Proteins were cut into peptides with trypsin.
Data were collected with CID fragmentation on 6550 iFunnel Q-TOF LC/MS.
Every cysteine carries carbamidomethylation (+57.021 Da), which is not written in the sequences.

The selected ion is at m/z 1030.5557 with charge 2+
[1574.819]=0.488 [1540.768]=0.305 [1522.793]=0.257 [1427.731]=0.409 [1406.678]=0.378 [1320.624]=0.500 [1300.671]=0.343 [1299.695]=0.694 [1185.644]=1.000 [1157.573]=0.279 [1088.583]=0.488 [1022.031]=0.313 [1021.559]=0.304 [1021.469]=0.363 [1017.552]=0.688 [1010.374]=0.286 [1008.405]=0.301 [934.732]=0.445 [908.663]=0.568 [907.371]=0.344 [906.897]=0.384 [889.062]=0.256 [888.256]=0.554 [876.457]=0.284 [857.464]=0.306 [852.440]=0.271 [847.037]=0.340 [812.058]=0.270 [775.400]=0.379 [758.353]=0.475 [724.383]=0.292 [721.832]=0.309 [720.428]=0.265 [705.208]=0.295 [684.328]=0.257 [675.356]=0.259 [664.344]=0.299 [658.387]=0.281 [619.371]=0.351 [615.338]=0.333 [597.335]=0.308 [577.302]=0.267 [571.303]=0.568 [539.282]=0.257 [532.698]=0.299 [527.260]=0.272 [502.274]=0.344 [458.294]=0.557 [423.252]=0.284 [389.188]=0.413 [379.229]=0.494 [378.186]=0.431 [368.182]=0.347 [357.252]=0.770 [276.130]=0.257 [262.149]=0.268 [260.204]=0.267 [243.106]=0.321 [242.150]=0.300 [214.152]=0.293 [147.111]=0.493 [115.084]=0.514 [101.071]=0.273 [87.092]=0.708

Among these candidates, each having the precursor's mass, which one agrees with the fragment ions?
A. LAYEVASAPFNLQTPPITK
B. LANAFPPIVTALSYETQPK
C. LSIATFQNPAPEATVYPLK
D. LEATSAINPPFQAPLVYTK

C fits best. The number of matched b and y ions is 2 for A, 1 for B, 10 for C and 2 for D.

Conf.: very high
Peak identities: 147.111 y1, 357.252 y3, 619.371 y5, 720.428 y6, 1017.552 y9, 1088.583 y10, 1185.644 y11, 1299.695 y12, 1427.731 y13, 1574.819 y14, 1540.768 b15, 615.338 b6-H2O, 857.464 b8-H2O, 1522.793 b15-H2O, 1021.559 p-H2O++, 1022.031 p-NH3++, 101.071 imm Q